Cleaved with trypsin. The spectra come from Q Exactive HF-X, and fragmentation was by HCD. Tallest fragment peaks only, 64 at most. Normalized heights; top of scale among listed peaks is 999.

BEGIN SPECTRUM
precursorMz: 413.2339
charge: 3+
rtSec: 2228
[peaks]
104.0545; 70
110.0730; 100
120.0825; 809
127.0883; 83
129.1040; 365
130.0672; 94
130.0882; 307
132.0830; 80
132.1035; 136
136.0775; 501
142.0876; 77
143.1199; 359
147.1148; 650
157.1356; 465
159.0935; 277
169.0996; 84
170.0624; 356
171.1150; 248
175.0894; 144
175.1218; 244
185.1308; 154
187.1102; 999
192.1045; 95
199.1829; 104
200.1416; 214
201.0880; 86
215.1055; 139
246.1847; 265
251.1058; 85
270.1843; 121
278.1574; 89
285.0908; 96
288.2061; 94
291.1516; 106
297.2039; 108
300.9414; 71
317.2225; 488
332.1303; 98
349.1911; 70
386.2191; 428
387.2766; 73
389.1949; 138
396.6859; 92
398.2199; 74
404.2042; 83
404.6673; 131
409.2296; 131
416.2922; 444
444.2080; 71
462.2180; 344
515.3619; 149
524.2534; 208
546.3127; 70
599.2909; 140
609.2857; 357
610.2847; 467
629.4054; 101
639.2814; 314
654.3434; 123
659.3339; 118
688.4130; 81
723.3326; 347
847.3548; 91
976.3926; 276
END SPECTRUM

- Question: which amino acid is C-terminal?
  K = lysine.

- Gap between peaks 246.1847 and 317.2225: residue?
  Delta = 71.0378; match: alanine (A) (residue mass 71.0371).

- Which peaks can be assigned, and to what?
  y1 147.1148, y2 246.1847, y3 317.2225, y4 416.2922, y5 515.3619, y6 629.4054, b4 462.2180, b5 609.2857, b6 723.3326, y1-H2O 129.1040, y1-NH3 130.0882, b4-CH4SO 398.2199, b4-H2O 444.2080, b6-CH4SO 659.3339, int VVA 270.1843, imm M 104.0545, imm F 120.0825

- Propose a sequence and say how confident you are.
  {"M(+15.99)RGTFNVVAVK": "99%"}

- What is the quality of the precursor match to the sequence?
  Calculation gives m/z 413.2289, hence an error of +12.1 ppm.